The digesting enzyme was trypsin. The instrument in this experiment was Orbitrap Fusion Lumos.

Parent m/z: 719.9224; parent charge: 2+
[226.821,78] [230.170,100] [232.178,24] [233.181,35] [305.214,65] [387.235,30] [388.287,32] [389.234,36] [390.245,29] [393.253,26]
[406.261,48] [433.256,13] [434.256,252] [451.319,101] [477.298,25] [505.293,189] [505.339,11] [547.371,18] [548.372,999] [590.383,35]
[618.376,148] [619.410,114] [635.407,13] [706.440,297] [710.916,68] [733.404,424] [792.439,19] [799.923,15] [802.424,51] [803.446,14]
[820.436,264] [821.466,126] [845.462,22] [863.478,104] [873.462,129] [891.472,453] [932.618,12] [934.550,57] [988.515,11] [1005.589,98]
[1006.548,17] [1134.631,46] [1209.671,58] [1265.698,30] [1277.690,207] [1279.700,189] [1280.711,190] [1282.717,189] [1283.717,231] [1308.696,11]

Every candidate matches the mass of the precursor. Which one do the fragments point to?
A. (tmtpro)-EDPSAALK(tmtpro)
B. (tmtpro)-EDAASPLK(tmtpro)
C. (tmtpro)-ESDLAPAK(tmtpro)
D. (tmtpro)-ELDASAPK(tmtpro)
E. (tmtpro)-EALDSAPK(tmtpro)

The peptide is (tmtpro)-EALDSAPK(tmtpro) (E). Matched b and y ions stand at 4 for A, 4 for B, 6 for C, 10 for D and 13 for E.

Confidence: 0.99
Marked peaks: 548.372 y2+ | 891.472 b6+ | 733.404 b4+ | 706.440 y4+ | 820.436 b5+ | 434.256 b1+ | 505.293 b2+ | 618.376 b3+ | 873.462 b6-H2O+ | 821.466 y5+ | 619.410 y3+ | 863.478 a6+ | 451.319 y1+ | 1005.589 y7+ | 710.916 parent-H2O++ | 305.214 tag ion | 934.550 y6+ | 802.424 b5-H2O+ | 406.261 a1+ | 590.383 a3+ | 477.298 a2+ | 792.439 a5+